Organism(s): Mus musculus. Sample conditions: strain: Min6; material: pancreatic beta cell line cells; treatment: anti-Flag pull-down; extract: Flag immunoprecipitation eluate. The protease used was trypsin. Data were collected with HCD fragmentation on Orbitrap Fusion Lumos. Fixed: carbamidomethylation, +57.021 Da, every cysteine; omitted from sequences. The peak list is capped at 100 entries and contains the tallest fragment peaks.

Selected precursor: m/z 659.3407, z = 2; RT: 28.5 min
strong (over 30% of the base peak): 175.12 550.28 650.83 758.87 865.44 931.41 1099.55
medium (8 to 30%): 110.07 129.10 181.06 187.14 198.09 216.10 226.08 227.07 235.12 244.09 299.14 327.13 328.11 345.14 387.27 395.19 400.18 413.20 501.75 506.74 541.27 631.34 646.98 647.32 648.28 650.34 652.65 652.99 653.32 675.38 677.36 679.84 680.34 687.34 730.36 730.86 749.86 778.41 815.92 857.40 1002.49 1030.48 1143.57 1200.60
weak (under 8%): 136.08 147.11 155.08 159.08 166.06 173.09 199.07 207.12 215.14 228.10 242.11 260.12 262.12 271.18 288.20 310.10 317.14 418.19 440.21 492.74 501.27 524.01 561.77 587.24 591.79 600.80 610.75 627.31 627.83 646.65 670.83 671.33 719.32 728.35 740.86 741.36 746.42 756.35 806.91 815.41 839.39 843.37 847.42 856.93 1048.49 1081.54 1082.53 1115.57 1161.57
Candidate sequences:
* RLSQSDEDVIR, probability 0.99
Elemental formula: C53H92N18O21; Monoisotopic mass: 1316.6684 Da; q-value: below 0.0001; Source protein: WD repeat-containing protein 26 (Wdr26, Q8C6G8); Taxon: Mus musculus; Measured neutral mass: 1316.667 Da
Identified fragments: 175.12 (y1), 288.20 (y2), 387.27 (y3), 631.34 (y5), 1048.49 (y9), 1161.57 (y10), 687.34 (b6), 931.41 (b8), 1030.48 (b9), 1143.57 (b10), 271.18 (y2-NH3), 728.35 (y6-H2O), 400.18 (b7-NH3++), 506.74 (b9-H2O++), 1115.57 (a10), 650.34 (p-H2O++), 650.83 (p-NH3++)
Likely co-fragmented peptide: QDTLGTSATPHSTSNSTIR [z=3] - 244.09 (b2), 345.14 (b3), 677.36 (y6), 778.41 (y7), 865.44 (y8), 1002.49 (y9), 1099.55 (y10), 1200.60 (y11)